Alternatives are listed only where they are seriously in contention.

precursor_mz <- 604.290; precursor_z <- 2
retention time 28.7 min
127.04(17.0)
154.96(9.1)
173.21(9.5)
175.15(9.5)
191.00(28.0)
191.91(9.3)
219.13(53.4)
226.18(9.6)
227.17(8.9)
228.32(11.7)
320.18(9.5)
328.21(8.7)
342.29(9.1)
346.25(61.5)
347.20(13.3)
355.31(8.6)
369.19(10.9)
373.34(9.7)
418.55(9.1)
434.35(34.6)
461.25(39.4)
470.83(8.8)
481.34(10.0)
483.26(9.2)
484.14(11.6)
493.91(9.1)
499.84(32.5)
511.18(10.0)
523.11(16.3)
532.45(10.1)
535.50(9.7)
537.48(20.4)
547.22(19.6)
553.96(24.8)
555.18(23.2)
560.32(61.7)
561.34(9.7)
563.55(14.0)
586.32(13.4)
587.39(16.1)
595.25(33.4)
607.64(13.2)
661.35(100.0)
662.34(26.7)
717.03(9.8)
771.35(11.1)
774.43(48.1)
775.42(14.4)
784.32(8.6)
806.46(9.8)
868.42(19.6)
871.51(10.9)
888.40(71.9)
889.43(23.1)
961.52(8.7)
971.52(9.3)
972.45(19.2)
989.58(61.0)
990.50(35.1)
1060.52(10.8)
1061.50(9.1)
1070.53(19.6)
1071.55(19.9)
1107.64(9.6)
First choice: M[Oxidation]ATNLTVDGNR (99%)
PTMs: oxidation on M1 | Calculated monoisotopic mass: 1206.5663 Da | Intensity explained: 58% | Bonds covered: 9 of 10 | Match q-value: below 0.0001 | Order not fixed by the main ion series: G9-N10
Peak assignments:
  175.15 y_1
  346.25 y_3
  461.25 y_4
  560.32 y_5
  661.35 y_6
  774.43 y_7
  888.40 y_8
  989.58 y_9
  1060.52 y_10
  219.13 b_2
  320.18 b_3
  434.35 b_4
  547.22 b_5
  328.21 y_3-H2O
  871.51 y_8-NH3
  971.52 y_9-H2O
  595.25 precursor-H2O^2
  561.34 y_5+i
  662.34 y_6+i
  775.42 y_7+i
  889.43 y_8+i
  990.50 y_9+i
  1061.50 y_10+i

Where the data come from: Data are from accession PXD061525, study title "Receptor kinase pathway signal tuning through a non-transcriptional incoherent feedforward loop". This sample is of Arabidopsis thaliana origin. The sample: treatment: CLE45 peptide; material: roots; dose: 20 nM; time: 3 h treatment; extract: anti-GFP immunoprecipitate, gel lane 15-250 kDa. The digestion used trypsin. Spectra were acquired on Orbitrap Fusion. Low-resolution MS/MS; allow 0.5 m/z on fragment masses.